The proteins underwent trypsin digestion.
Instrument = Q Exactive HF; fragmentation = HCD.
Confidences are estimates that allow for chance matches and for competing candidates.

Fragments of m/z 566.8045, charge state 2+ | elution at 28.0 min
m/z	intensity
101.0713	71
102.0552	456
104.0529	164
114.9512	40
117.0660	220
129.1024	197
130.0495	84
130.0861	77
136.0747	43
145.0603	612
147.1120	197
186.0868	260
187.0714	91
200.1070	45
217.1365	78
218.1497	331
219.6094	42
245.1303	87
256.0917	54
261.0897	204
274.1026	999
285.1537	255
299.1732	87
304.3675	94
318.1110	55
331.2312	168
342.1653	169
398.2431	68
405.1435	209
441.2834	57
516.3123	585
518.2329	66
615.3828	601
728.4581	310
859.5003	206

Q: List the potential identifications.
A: SGEMLVGQIAK - high

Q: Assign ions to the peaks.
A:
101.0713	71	Q immonium
102.0552	456	E immonium
104.0529	164	M immonium
114.9512	40	n/a
117.0660	220	a2
129.1024	197	y1-H2O
130.0495	84	n/a
130.0861	77	y1-NH3
136.0747	43	n/a
145.0603	612	b2
147.1120	197	y1
186.0868	260	int. GQ
187.0714	91	int. GE
200.1070	45	n/a
217.1365	78	int. ML-CO
218.1497	331	y2
219.6094	42	n/a
245.1303	87	int. ML
256.0917	54	b3-H2O
261.0897	204	int. EM
274.1026	999	b3
285.1537	255	int. VGQ
299.1732	87	int. GQI
304.3675	94	n/a
318.1110	55	int. GEM
331.2312	168	y3
342.1653	169	n/a
398.2431	68	n/a
405.1435	209	b4
441.2834	57	y4-H2O
516.3123	585	y5
518.2329	66	b5
615.3828	601	y6
728.4581	310	y7
859.5003	206	y8

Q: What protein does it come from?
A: Uncharacterized protein (PCOR1329_LOCUS51729, A0ABN9UVS5, Prorocentrum cordatum), residues 673 to 683 (not unique: other genes encoding it, 3).

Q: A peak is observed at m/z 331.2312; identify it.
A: The ion y3 gives the peak at m/z 331.2312; it corresponds to the last 3 residues (IAK), charge 1+.